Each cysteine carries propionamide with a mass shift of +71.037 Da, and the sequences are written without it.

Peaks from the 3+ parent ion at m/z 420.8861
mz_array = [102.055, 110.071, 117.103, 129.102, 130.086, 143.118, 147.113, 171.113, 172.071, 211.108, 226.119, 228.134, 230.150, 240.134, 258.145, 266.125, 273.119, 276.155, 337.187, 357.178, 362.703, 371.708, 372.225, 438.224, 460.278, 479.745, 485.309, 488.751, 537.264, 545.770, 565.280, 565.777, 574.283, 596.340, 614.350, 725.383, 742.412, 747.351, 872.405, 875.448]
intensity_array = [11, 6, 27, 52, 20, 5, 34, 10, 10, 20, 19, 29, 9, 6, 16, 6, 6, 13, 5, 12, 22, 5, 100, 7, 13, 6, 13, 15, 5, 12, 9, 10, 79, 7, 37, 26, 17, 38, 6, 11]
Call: IGNTKGDDALEK
ID confidence: 99%
Molecular formula: C52H89N15O21 | Precursor mass error: +0.6 ppm | Explained intensity: 53% | Bond coverage: 9 of 11 | Protein match: Phosphoserine aminotransferase (PSAT1, A0A3S5ZPF7) | Precursor neutral mass: 1259.636 Da
Matched peaks: immonium E (102.06) | y1-H2O (129.10) | y1-NH3 (130.09) | a2 (143.12) | y1 (147.11) | b2 (171.11) | int GN (172.07) | int TK (230.15) | y2-H2O (258.15) | int GNT (273.12) | y2 (276.16) | y8^2+ (438.22) | y4 (460.28) | y9-H2O^2+ (479.75) | y9^2+ (488.75) | y10-NH3^2+ (537.26) | y10^2+ (545.77) | y11-H2O^2+ (565.28) | y11-NH3^2+ (565.78) | y11^2+ (574.28) | y7 (747.35) | b9 (872.41) | y8 (875.45)
Probable second peptide in the scan: VQEIPQK (2+, m/z 421.24): b2 (228.13) | b3 (357.18) | y3 (372.23) | y4 (485.31) | y5 (614.35) | y6 (742.41)

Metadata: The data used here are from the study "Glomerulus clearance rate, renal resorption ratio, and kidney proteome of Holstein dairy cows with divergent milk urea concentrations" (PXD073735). The sample was sourced from Bos taurus. Enzyme: trypsin. Instrument of acquisition: Q Exactive HF.